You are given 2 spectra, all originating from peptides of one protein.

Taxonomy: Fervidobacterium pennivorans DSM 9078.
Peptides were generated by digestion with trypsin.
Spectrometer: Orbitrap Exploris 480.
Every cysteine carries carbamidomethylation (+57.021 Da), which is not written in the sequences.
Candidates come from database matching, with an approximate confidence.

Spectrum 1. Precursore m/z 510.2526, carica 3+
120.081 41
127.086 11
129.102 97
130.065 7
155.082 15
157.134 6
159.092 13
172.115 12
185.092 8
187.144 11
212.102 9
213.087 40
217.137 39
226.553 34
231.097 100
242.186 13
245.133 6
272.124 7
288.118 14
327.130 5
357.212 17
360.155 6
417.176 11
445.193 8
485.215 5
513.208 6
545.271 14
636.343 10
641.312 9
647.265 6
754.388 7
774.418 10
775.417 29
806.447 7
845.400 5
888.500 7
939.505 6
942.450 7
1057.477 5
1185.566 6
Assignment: IKDPNWKPDFGPD
Confidence: very strong
Next best: n/a
Peaks accounted for:
120.081 imm. F
127.086 int. GP-CO
155.082 int. GP
159.092 imm. W
212.102 int. PN
213.087 y2-H2O
231.097 y2
242.186 b2
288.118 y3
327.130 int. DPN
357.212 b3
360.155 int. PDF
417.176 y4-H2O
513.208 int. DPNW
641.312 b11-NH3++
647.265 y6
754.388 b6
1057.477 y9-H2O

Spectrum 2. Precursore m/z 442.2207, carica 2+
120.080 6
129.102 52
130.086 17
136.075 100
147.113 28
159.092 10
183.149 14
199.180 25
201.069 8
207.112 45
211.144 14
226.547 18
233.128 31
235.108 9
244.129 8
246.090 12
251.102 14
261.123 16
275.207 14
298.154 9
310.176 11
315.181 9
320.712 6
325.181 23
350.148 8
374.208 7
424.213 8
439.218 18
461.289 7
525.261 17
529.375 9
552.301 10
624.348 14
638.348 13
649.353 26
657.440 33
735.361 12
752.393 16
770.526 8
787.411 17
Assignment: MNLTNYK
Confidence: very strong
Next best: n/a
Peaks accounted for:
129.102 y1-H2O
130.086 y1-NH3
136.075 imm. Y
147.113 y1
246.090 b2
310.176 y2
424.213 y3
525.261 y4
638.348 y5
735.361 y6-NH3
752.393 y6

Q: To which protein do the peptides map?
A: glutamate formimidoyltransferase (Ferpe_1011, H9UC77).

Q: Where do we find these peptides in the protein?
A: IKDPNWKPDFGPD (152-164), MNLTNYK (230-236).

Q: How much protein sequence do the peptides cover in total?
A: 20 of 304 residues, which is 7%.